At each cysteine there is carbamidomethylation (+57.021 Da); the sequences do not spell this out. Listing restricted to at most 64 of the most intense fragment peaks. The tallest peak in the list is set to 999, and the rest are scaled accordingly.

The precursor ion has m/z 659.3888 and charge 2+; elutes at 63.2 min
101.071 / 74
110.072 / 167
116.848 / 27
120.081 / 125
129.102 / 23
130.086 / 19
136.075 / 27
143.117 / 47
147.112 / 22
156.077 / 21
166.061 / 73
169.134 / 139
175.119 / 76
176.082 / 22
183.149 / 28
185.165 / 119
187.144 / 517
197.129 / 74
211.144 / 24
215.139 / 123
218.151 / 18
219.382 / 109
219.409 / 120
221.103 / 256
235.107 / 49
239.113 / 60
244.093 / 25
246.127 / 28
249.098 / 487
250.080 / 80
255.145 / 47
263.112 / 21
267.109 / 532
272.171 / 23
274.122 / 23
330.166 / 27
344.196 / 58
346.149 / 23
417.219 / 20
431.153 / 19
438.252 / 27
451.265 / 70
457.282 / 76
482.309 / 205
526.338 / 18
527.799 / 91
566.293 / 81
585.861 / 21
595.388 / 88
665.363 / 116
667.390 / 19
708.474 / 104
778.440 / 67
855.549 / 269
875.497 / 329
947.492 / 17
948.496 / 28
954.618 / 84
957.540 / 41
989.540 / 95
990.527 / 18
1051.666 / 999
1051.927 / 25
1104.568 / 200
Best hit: EHPVFLLPLPR [0.99]
Mods: none | Molecular formula: C64H100N16O14 | Calculated mass: 1316.7605 Da | Mass error: +1.9 ppm | Share of listed intensity explained: 54% | Backbone bonds with an ion: 8 of 10 | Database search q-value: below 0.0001 | Precursor neutral mass: 1316.763 Da
Peak identities:
y(9): 1051.67
b(2): 267.11
b(2)-H2O: 249.10
y(7): 855.55
y(4): 482.31
immonium H: 110.07
internal PV-CO: 169.13
immonium F: 120.08
y(6): 708.47
y(5): 595.39
y(8): 954.62
internal PVFL: 457.28
y(1): 175.12
internal PV: 197.13
a(2): 239.11
internal PVF: 344.20
y(2)-NH3: 255.15
internal LP-CO: 183.15
internal LP: 211.14
y(2): 272.17
b(3)-H2O: 346.15
y(9)^2+: 526.34
Probable co-eluting peptide: TIDNPIVDLYR, charge 2, m/z 659.85; its peaks: b(2) 215.14, b(3) 330.17, y(3) 451.27, y(4) 566.29, y(5) 665.36, y(6) 778.44, y(7) 875.50, y(8) 989.54, y(9) 1104.57

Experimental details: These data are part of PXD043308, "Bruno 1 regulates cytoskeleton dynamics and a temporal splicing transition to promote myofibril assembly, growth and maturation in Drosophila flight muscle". In terms of species, the sample is from Drosophila melanogaster. Conditions of this sample: material: flight muscle. Digestion protease: trypsin. Fragmentation: HCD; instrument: Q Exactive HF.